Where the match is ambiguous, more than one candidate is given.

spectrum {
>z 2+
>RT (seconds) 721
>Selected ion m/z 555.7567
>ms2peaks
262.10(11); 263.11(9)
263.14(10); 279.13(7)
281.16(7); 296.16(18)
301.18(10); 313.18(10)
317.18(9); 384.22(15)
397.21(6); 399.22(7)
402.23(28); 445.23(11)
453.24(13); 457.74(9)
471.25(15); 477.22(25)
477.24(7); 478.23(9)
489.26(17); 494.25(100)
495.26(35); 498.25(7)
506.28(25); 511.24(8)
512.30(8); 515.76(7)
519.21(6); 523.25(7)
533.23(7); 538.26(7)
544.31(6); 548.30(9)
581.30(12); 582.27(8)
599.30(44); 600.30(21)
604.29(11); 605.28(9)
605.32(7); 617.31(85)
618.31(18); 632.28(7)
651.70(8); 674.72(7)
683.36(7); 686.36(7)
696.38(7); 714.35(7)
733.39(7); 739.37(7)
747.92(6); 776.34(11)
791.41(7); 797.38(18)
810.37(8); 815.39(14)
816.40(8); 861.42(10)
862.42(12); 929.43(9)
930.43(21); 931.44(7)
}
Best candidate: TAQTSQPTNY (secure)
Mods: none
Elemental formula: C46H71N13O19
Calculated monoisotopic mass: 1109.4989 Da
Intensity explained: 57%
Bond coverage: 7 of 9
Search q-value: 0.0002
Taxon: Homo sapiens
Measured neutral mass: 1109.499 Da
Order not fixed by the main ion series: T1-Q3
Ions assigned: 494.25 -> y4 | 617.31 -> b6 | 599.30 -> b6-H2O | 495.26 -> y4 iso1 | 402.23 -> b4 | 477.22 -> y4-NH3 | 296.16 -> y2 | 618.31 -> b6 iso1 | 797.38 -> b8-H2O | 489.26 -> b5 | 384.22 -> b4-H2O | 471.25 -> b5-H2O | 815.39 -> b8 | 604.29 -> y5-H2O | 301.18 -> b3 | 929.43 -> b9 | 816.40 -> b8 iso1 | 810.37 -> y7 | 279.13 -> y2-NH3 | 714.35 -> b7 | 686.36 -> a7 | 696.38 -> b7-H2O | 397.21 -> y3

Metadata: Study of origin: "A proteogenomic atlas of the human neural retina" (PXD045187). The sample derives from Homo sapiens. Sample details: material: neural retina; clinical group: healthy (no visual impairment). Proteolysis: chymotrypsin. Acquired on timsTOF Pro 2. The fragment scans are low resolution (about ±0.5 m/z).